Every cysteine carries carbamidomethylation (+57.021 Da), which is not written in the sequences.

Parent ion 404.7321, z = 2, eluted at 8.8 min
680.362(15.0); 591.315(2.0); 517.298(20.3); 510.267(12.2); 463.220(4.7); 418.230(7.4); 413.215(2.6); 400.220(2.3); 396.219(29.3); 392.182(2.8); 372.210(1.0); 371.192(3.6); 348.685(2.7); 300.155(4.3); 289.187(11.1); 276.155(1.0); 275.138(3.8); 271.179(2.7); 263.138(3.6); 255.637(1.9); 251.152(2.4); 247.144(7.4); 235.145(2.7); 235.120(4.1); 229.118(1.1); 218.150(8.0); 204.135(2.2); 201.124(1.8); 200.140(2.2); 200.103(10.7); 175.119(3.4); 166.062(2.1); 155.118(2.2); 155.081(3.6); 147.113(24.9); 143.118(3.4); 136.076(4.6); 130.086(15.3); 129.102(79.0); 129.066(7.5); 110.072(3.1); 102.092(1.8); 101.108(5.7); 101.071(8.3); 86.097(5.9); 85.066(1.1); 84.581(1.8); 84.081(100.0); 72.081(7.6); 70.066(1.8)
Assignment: KYVEAAK [almost certain, 99%]
Chemical formula: C37H61N9O11 | Calculated mass: 807.4491 Da | Mass error: +0.7 ppm | Matched intensity: 78% | Observed mass: 807.450 Da
Identified fragments:
72.081 → V immonium
84.081 → K-NH3 immonium
101.108 → a1
129.102 → y1-H2O
130.086 → y1-NH3
136.076 → Y immonium
147.113 → y1
200.140 → y2-H2O
201.124 → y2-NH3
218.150 → y2
271.179 → y3-H2O
275.138 → b2-NH3
289.187 → y3
300.155 → internal VEA
371.192 → internal VEAA
392.182 → internal YVE
396.219 → prec-NH3^2+
400.220 → y4-H2O
418.230 → y4
463.220 → internal YVEA
517.298 → y5
591.315 → b5
680.362 → y6

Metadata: The proteins underwent trypsin digestion.